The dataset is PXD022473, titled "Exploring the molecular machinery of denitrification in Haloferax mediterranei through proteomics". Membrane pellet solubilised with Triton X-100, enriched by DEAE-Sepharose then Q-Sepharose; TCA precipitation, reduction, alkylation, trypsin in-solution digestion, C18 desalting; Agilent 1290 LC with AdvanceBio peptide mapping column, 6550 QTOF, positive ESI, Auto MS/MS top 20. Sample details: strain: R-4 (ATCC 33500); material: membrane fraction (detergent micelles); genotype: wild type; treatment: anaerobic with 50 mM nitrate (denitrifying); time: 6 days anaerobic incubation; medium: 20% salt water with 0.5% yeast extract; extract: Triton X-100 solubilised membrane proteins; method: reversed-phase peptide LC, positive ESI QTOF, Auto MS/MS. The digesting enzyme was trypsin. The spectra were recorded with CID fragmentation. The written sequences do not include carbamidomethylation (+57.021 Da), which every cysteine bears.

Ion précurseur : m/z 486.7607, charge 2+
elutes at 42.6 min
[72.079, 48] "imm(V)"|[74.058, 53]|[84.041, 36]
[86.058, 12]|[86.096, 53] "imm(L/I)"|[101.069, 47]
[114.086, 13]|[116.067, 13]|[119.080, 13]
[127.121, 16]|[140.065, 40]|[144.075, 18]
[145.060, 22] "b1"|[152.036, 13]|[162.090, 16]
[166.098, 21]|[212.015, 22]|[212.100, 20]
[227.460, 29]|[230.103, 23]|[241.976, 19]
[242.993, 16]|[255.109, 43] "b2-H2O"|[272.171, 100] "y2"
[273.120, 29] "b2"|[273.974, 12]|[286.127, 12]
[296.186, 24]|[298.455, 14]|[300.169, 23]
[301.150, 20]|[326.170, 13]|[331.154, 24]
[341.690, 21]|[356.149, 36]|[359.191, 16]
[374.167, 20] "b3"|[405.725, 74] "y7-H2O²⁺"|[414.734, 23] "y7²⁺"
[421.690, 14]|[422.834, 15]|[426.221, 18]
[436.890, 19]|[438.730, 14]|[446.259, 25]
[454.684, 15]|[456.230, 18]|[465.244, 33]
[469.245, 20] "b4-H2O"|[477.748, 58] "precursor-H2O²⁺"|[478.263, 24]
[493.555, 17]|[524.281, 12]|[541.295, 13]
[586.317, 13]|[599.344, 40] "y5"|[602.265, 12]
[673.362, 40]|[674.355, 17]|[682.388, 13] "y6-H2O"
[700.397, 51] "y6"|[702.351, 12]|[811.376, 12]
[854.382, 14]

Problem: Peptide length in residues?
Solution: 8 residues in total.

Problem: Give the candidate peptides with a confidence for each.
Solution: [+43.0058]-TQTLDVPR (prob. 90%)

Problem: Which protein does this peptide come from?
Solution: Phosphoesterase (hflC, I3R2N0), residues 75 to 82; the same sequence is also encoded elsewhere (other genes: 1).

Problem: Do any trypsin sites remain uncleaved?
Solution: It has none.

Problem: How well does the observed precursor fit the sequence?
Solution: Calculated m/z 486.7591 implies an error of +3.3 ppm.